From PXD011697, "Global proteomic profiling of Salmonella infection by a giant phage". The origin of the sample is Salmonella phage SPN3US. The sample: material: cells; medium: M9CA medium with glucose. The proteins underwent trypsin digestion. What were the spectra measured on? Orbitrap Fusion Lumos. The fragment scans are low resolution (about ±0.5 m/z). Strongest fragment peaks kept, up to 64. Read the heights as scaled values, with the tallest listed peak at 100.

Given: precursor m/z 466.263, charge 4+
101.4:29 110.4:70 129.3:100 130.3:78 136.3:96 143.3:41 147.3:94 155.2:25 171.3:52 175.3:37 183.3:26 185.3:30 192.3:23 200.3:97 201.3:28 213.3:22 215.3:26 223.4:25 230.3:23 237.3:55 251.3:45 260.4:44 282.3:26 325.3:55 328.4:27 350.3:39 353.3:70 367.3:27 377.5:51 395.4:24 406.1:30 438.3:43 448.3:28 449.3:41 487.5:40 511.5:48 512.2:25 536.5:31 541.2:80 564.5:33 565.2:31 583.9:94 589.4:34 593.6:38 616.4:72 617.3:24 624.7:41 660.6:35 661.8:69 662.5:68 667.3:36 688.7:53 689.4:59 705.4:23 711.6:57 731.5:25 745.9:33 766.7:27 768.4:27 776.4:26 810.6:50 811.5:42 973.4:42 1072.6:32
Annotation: imm H at 110.4, y1-H2O at 129.3, imm Y at 136.3, a2 at 143.3, y1 at 147.3, b2 at 171.3, y2 at 260.4, y9++ at 487.5, y15+++ at 541.2, y17+++ at 583.9, y11++ at 593.6, y6 at 616.4, y6 isotope at 617.3, y12++ at 661.8, y13++ at 711.6, y14-H2O++ at 766.7, y8 at 810.6, y9 at 973.4, y10 at 1072.6
Potential peptides:
1. LGAAQVHLVYGHGGELLK (prob. 0.99)
PTMs: none | Chemical formula: C85H136N24O23 | Monoisotopic mass: 1861.0210 Da | Share of listed intensity explained: 40% | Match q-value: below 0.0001 | Order taken from the database: A4-Q5, G11-H12, G13-L16